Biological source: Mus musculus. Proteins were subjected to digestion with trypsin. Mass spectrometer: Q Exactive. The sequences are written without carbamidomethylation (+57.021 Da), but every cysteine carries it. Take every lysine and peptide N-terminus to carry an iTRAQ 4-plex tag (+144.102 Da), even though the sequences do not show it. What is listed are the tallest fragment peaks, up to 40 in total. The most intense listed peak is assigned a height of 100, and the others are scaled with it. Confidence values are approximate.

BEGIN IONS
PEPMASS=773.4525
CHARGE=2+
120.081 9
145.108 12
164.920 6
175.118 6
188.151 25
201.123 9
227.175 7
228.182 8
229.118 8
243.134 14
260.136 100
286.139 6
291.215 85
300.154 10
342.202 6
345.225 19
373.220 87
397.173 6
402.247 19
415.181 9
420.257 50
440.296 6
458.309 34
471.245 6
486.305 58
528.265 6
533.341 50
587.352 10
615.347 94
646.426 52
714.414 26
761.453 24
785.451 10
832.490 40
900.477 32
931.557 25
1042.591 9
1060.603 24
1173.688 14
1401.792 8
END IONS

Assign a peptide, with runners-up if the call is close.
DLLEVADILEK, firm, 99%

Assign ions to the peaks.
b1 at 260.136 | b4 at 615.347 | b2 at 373.220 | y1 at 291.215 | b3 at 486.305 | y4 at 646.426 | y3 at 533.341 | y2 at 420.257 | y6 at 832.490 | a3 at 458.309 | b7 at 900.477 | b5 at 714.414 | y7 at 931.557 | y8 at 1060.603 | y5 at 761.453 | a2 at 345.225 | y2-H2O at 402.247 | int. LE at 243.134 | y9 at 1173.688 | cleaved tag at 145.108 | y9++ at 587.352 | int. EVA at 300.154 | b6 at 785.451 | int. EV-CO at 201.123 | y8-H2O at 1042.591 | int. EVAD at 415.181 | int. EV at 229.118 | int. LL at 227.175 | int. LEV at 342.202 | int. VAD at 286.139 | int. DILE at 471.245

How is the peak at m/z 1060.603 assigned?
The peak at m/z 1060.603 is y8: the last 8 residues (EVADILEK), charge 1+.